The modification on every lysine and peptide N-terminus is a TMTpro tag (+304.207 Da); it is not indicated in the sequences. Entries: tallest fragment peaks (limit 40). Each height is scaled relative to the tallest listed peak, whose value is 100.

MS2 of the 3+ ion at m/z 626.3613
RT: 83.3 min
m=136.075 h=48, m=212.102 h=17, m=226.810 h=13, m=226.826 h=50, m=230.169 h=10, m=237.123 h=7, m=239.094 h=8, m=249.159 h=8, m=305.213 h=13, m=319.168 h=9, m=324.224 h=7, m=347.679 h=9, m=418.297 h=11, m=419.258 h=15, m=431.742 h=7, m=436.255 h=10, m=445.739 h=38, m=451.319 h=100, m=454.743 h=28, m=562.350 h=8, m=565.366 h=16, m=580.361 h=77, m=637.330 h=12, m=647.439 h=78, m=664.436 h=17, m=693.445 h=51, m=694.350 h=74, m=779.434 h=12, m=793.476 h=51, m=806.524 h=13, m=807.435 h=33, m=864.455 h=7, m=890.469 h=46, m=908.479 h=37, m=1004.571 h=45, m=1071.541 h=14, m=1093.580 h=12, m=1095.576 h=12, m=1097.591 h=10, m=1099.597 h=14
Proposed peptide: MSGGGITYLLEK
Estimated confidence: 99%
Error: -0.2 ppm
Matched intensity: 52%
Backbone bonds with an ion: 9 of 11
Precursor neutral mass: 1876.062 Da
Order not shown by the fragments: S2-G4
Peaks accounted for:
m=136.075 h=48 [imm Y], m=212.102 h=17 [none], m=226.810 h=13 [none], m=226.826 h=50 [none], m=230.169 h=10 [none], m=237.123 h=7 [none], m=239.094 h=8 [none], m=249.159 h=8 [none], m=305.213 h=13 [tag ion], m=319.168 h=9 [none], m=324.224 h=7 [none], m=347.679 h=9 [none], m=418.297 h=11 [none], m=419.258 h=15 [none], m=431.742 h=7 [none], m=436.255 h=10 [b1], m=445.739 h=38 [none], m=451.319 h=100 [y1], m=454.743 h=28 [none], m=562.350 h=8 [y2-H2O], m=565.366 h=16 [none], m=580.361 h=77 [y2], m=637.330 h=12 [b4], m=647.439 h=78 [none], m=664.436 h=17 [none], m=693.445 h=51 [y3], m=694.350 h=74 [b5], m=779.434 h=12 [a6], m=793.476 h=51 [none], m=806.524 h=13 [y4], m=807.435 h=33 [b6], m=864.455 h=7 [none], m=890.469 h=46 [b7-H2O], m=908.479 h=37 [b7], m=1004.571 h=45 [none], m=1071.541 h=14 [b8], m=1093.580 h=12 [none], m=1095.576 h=12 [none], m=1097.591 h=10 [none], m=1099.597 h=14 [none]

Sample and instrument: Protease for the digest: trypsin. The mass spectrometer was Orbitrap Fusion Lumos.